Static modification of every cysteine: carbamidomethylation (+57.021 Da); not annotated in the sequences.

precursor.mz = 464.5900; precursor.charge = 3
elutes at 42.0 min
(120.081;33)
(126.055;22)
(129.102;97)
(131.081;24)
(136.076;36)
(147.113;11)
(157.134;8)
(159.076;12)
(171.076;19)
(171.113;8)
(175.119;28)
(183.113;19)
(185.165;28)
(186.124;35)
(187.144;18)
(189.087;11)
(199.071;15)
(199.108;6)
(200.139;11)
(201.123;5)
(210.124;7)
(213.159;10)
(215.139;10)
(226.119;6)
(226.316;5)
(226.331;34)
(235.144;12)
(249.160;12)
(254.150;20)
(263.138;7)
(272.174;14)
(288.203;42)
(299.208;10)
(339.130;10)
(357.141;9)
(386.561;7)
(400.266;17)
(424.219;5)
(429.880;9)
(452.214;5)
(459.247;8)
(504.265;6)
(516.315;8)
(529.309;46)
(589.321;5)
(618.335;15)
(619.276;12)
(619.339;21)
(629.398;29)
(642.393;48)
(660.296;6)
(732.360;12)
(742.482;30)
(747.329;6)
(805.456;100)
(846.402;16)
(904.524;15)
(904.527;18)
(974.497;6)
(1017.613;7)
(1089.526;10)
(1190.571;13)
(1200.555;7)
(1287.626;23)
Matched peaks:
- 175.119: y1 +R
- 272.174: y2 +P
- 400.266: y3 +K
- 529.309: y4 +E
- 642.393: y5 +I
- 805.456: y6 +Y
- 904.524: y7 +V
- 1017.613: y8 +L
- 199.071: b2-H2O
- 357.141: b4-H2O
- 732.360: b7-H2O
- 189.087: a2
- 136.076: immonium Y
Candidate sequences:
#1 ESGTLVYIEKPR	high
PTMs: none | Theoretical neutral mass: 1390.7456 Da | Error: +1.8 ppm | Matched intensity: 31% | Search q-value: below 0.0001 | Measured neutral mass: 1390.748 Da | Order taken from the database: E1-T4
Another precursor seems to contribute: QVLASAPTDKNLCHFR [z=4] - y3 459.247, y4 619.276, y6 846.402, y7 974.497, y8 1089.526, y9 1190.571, y10 1287.626

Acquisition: Sample species: Rattus norvegicus. The sample: strain: Brown Norway; material: visual cortex; treatment: orchiectomy. The digesting enzyme was trypsin. These spectra were measured on Orbitrap Exploris 480.